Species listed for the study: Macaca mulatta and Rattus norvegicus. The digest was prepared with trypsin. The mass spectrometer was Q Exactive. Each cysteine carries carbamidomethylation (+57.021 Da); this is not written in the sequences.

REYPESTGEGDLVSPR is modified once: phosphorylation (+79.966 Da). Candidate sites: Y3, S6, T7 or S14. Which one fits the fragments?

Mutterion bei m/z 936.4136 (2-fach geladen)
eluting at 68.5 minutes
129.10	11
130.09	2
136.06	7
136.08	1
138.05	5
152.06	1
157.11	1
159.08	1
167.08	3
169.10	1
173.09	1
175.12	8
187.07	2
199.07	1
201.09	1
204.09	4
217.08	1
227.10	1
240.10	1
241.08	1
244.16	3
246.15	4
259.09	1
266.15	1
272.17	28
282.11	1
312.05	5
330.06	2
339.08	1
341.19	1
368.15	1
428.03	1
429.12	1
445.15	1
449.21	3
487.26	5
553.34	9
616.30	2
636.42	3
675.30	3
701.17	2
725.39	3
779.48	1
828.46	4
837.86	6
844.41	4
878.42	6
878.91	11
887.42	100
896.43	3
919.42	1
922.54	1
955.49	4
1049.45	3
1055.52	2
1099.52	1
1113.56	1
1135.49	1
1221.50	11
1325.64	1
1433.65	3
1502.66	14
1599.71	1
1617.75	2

Modified at S14: REYPESTGEGDLVS[+79.9663]PR. The evidence from b9 at 1049.45, b11 at 1221.50 and b13 at 1433.65 fits S14 and not T7. The assignment to S14 agrees with b9 at 1049.45, b11 at 1221.50 and b13 at 1433.65, while the assignment to S6 does not. Fits S14, not Y3: b5 at 675.30, b9 at 1049.45 and b11 at 1221.50.

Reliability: almost certain
Identified fragments:
- precursor-H3PO4^2, 887.42
- y2, 272.17
- b14-H3PO4, 1502.66
- b11, 1221.50
- y5-H3PO4, 553.34
- y1, 175.12
- b9, 1049.45
- b5, 675.30
- b13, 1433.65
- b3, 449.21
- y7-H3PO4, 725.39
- int GE, 187.07
- int TG, 159.08
- y13-H3PO4, 1325.64
- int ES, 217.08
- b15-H3PO4, 1599.71
- int PE, 227.10
- imm(Y), 136.08
- y3-H3PO4, 341.19
- y1-H2O, 157.11
- int ES-H2O, 199.07